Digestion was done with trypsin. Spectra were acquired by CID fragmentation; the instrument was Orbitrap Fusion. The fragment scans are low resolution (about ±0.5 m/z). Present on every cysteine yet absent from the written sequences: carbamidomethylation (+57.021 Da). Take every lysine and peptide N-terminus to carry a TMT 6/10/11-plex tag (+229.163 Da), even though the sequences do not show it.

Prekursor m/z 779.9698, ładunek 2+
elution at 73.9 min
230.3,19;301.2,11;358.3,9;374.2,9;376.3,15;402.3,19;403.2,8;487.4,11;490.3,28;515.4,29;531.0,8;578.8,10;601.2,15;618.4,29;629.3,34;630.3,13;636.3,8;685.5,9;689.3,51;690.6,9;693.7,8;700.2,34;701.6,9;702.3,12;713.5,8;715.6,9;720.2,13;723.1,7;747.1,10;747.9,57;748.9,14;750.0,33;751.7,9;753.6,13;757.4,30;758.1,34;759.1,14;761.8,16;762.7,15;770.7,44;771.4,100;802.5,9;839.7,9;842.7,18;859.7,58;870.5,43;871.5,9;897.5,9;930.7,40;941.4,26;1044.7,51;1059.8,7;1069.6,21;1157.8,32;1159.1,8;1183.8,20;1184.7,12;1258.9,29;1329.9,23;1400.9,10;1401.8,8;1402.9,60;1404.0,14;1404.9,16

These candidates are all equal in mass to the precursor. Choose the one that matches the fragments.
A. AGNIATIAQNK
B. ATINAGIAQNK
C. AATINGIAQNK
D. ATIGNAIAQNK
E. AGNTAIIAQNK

Choice B (ATINAGIAQNK). Matches (b and y ions) = 16 for A, 20 for B, 16 for C, 17 for D and 15 for E.

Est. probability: 0.99
Peaks accounted for: {"376.3": "y1", "490.3": "y2", "618.4": "y3", "689.3": "y4", "802.5": "y5", "859.7": "y6", "930.7": "y7", "1044.7": "y8", "1157.8": "y9", "1258.9": "y10", "301.2": "b1", "402.3": "b2", "515.4": "b3", "629.3": "b4", "700.2": "b5", "757.4": "b6", "870.5": "b7", "941.4": "b8", "1069.6": "b9", "1183.8": "b10", "358.3": "y1-H2O", "374.2": "a2", "487.4": "a3", "771.4": "prec-H2O++", "630.3": "b4 13C", "871.5": "b7 13C", "1184.7": "b10 13C"}